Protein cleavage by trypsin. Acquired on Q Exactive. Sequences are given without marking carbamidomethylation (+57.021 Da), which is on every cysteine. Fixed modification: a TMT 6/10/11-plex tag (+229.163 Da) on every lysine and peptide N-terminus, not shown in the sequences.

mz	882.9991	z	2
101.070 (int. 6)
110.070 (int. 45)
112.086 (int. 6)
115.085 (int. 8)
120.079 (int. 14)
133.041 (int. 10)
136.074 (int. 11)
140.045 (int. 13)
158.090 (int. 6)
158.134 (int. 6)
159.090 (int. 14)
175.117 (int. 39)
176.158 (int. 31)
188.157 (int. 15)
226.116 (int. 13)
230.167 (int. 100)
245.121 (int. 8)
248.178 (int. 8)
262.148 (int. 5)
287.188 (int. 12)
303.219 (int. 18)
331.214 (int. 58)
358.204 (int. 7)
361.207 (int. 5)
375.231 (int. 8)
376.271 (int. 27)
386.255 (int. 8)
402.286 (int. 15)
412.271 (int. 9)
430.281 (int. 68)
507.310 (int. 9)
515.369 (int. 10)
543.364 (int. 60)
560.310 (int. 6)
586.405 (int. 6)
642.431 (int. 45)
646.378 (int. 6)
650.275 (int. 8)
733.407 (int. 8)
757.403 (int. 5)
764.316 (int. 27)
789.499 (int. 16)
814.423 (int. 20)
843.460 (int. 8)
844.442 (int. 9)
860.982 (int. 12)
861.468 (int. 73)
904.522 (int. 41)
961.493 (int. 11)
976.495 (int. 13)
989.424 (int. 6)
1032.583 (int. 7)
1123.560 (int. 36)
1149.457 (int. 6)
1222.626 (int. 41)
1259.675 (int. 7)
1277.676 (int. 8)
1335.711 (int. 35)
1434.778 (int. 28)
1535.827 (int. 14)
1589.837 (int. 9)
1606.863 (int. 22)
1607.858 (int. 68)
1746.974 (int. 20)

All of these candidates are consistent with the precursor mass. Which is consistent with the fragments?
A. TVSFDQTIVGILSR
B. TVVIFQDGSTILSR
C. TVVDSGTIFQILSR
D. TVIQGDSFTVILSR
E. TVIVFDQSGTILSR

E
Count the b and y ions that match: 8 for A, 14 for B, 8 for C, 10 for D and 19 for E.

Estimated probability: 99%
Assignments: whole tag at 230.167 | y8 at 861.468 | b2 at 430.281 | b3 at 543.364 | b1 at 331.214 | b4 at 642.431 | b6 at 904.522 | y11 at 1222.626 | y1 at 175.117 | y10 at 1123.560 | y12 at 1335.711 | y13 at 1434.778 | a1 at 303.219 | b5 at 789.499 | a2 at 402.286 | imm. F at 120.079 | y9 at 976.495 | a3 at 515.369 | y8-NH3 at 844.442 | b2-H2O at 412.271 | y2-NH3 at 245.121 | y8-H2O at 843.460 | b10 at 1277.676 | y3 at 375.231 | y7 at 733.407 | b10-H2O at 1259.675 | y3-NH3 at 358.204 | b7 at 1032.583 | y1-NH3 at 158.090 | imm. R-NH3 at 112.086 | imm. Q at 101.070 | y6 at 646.378 | y2 at 262.148